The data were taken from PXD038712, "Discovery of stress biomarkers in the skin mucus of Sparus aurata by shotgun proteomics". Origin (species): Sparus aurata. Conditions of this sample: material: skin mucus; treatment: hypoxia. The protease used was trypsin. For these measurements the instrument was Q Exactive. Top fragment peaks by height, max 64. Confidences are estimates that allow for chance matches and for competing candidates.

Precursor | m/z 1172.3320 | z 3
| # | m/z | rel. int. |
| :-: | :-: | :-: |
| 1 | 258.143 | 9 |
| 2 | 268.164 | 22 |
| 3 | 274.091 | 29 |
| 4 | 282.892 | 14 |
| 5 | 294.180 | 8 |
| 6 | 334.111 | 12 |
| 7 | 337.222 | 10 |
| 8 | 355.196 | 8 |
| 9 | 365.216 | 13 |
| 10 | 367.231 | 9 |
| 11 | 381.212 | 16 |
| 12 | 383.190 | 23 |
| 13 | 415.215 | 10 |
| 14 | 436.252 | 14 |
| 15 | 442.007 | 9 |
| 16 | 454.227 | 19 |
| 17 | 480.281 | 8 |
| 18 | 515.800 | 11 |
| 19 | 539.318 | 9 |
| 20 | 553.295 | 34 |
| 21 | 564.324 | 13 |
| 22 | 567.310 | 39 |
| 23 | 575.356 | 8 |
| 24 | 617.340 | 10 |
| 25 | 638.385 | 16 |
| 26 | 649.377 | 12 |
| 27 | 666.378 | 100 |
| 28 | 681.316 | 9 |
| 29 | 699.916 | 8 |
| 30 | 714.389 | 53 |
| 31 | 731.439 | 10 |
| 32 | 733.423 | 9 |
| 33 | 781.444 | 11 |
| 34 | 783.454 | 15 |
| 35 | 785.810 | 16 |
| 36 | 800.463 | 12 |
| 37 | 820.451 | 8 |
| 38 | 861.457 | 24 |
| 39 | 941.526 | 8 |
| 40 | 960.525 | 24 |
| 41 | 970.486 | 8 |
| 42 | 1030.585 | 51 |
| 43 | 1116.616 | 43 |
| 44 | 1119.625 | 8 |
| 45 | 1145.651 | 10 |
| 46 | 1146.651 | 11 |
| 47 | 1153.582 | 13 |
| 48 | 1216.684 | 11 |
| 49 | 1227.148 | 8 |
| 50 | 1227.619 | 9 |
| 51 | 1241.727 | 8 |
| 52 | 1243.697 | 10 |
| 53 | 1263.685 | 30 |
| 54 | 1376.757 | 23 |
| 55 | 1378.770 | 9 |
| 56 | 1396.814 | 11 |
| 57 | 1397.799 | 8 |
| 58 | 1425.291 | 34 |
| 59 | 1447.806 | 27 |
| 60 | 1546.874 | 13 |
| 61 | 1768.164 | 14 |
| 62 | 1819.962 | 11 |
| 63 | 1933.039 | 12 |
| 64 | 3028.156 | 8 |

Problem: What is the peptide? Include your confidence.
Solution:
- VPVGEAIPGPLPLGVSVIDASVALFGVVFPHVSFK: near certain, 98%

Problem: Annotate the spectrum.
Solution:
internal-ASV: 258.14
internal-IPG: 268.16
y2: 294.18
internal-IPGP: 365.22
internal-PLGV: 367.23
y3: 381.21
internal-PVGE: 383.19
internal-SVID: 415.22
internal-PVGEA: 454.23
y4: 480.28
b6: 553.30
internal-PVGEAI: 567.31
internal-PGPLPL: 575.36
y5: 617.34
a7: 638.39
b7: 666.38
y6: 714.39
b9: 820.45
y7: 861.46
y8: 960.53
b11: 1030.59
y10: 1116.62
y11: 1263.69
y12: 1376.76
b15: 1396.81
y28^2: 1425.29
y13: 1447.81
y14: 1546.87
y17: 1819.96
y18: 1933.04

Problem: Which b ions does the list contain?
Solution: b6, b7, b9, b11 and b15.

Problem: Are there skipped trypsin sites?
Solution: Zero.

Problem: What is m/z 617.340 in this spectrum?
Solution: It is y5 at m/z 617.340: the last 5 residues (HVSFK), charge 1+.